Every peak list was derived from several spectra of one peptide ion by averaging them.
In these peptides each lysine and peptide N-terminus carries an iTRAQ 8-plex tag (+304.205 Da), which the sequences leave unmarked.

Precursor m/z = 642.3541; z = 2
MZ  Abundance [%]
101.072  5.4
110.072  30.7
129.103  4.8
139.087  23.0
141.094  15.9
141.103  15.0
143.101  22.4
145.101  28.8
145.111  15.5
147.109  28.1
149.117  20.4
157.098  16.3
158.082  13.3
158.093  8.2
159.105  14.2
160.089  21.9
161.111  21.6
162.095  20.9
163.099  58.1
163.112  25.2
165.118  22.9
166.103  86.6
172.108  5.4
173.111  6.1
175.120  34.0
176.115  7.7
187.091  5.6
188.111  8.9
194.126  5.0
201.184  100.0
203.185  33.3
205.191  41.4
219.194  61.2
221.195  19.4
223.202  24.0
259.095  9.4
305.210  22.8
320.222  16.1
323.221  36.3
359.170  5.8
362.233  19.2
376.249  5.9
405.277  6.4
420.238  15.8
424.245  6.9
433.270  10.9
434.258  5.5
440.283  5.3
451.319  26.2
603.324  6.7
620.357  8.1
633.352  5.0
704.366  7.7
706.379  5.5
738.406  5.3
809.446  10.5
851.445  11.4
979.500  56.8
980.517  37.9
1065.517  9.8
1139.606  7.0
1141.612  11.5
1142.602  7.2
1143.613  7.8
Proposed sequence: GAFTGAVSNR
Certainty: very likely, 90%
Modified residues: only the fixed ones
Molecular formula: C48[13C]7H90N17[15N]O17
Calculated monoisotopic mass: 1282.6937 Da
Explained intensity: 12%
Bond coverage: 7 of 9
Order not shown by the fragments: V7-N9
Peak identities:
* 158.093 = y1-17
* 175.120 = y1
* 305.210 = intact tag
* 359.170 = y3-17
* 362.233 = b1
* 405.277 = a2
* 433.270 = b2
* 603.324 = y6
* 633.352 = p-18^2
* 704.366 = y7
* 738.406 = b5
* 809.446 = b6
* 851.445 = y8

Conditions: The sample was taken from Escherichia coli. The data were collected using HCD fragmentation.